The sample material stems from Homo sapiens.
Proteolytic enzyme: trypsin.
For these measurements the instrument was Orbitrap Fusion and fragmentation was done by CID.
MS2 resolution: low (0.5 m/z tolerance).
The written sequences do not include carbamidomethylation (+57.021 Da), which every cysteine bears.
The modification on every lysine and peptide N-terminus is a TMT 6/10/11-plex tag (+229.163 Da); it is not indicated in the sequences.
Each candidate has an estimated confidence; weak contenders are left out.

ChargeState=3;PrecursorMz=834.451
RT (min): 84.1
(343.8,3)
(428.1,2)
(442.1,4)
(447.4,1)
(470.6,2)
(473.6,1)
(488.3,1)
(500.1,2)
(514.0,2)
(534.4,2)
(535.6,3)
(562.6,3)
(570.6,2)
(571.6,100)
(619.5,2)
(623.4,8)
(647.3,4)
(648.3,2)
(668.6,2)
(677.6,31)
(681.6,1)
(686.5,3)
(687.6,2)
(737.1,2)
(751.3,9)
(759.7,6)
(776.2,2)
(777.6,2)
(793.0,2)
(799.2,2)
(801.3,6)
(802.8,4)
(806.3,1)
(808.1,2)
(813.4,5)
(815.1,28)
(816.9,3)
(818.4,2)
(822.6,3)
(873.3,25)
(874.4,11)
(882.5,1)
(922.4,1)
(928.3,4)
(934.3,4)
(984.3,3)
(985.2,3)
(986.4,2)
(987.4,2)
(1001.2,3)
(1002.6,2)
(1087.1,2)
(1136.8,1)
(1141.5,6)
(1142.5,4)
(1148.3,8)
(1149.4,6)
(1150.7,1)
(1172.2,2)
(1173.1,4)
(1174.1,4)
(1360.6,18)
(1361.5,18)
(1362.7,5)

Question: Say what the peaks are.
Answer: 647.3 y7, 873.3 y9, 1001.2 y10, 1148.3 y11, 1360.6 y13, 686.5 b2, 343.8 b2^2, 1141.5 b7, 571.6 b7^2, 677.6 b9^2, 751.3 b10^2, 815.1 b11^2, 648.3 y7 13C, 874.4 y9 13C, 1142.5 b7 13C, 1149.4 y11 13C, 1361.5 y13 13C

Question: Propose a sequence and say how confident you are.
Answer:
1. VKPVGSDPDFQPELSGAGSR [99%]